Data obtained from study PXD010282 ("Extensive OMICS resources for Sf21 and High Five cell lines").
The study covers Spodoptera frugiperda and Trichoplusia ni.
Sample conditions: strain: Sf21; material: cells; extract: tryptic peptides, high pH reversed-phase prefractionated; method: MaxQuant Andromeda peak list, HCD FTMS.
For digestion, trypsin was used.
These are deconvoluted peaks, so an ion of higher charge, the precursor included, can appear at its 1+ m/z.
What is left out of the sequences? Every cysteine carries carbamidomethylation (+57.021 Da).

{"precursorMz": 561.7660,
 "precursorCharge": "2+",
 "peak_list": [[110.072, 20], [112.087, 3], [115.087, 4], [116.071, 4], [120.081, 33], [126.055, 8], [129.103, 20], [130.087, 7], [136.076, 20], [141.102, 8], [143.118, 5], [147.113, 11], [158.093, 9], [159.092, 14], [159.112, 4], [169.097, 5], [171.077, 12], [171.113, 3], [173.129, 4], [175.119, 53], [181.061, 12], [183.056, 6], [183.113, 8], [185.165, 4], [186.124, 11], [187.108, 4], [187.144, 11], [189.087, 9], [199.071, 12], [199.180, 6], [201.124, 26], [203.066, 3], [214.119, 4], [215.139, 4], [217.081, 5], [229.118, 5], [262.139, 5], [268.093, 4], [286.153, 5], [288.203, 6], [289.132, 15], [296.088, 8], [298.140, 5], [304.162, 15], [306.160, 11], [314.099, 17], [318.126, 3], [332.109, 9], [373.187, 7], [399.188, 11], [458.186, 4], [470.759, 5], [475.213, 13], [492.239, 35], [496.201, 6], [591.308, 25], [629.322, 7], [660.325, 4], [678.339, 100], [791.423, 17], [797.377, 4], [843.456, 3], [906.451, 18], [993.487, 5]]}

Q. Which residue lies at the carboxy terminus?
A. R, arginine.

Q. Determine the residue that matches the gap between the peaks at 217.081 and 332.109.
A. The separation is 115.028, consistent with aspartate (D) at residue mass 115.027.

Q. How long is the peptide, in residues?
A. Residues: 9.

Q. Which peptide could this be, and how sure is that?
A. ESDISVWMR 0.99

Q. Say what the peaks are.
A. 112.087 Imm-R-NH3; 158.093 y1-NH3; 159.092 Imm-W; 159.112 int SV-CO; 169.097 int SV-H2O; 173.129 int IS-CO; 175.119 y1; 183.113 int IS-H2O; 187.108 int SV; 189.087 a2; 199.071 b2-H2O; 201.124 int IS; 203.066 int SD; 217.081 b2; 229.118 int DI; 286.153 int VW; 289.132 y2-NH3; 306.160 y2; 314.099 b3-H2O; 318.126 int WM; 332.109 b3; 373.187 int SVW; 475.213 y3-NH3; 492.239 y3; 591.308 y4; 660.325 y5-H2O; 678.339 y5; 791.423 y6; 906.451 y7; 993.487 y8

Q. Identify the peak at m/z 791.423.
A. mz=791.423; ion=y6; description=the last 6 residues (ISVWMR), charge 1+

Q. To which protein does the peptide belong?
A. UDP-N-acetylglucosamine transporter (LOC118263313, A0A9R0F3K8, Spodoptera frugiperda), residues 253 to 261; it is shared, with other genes numbering 2.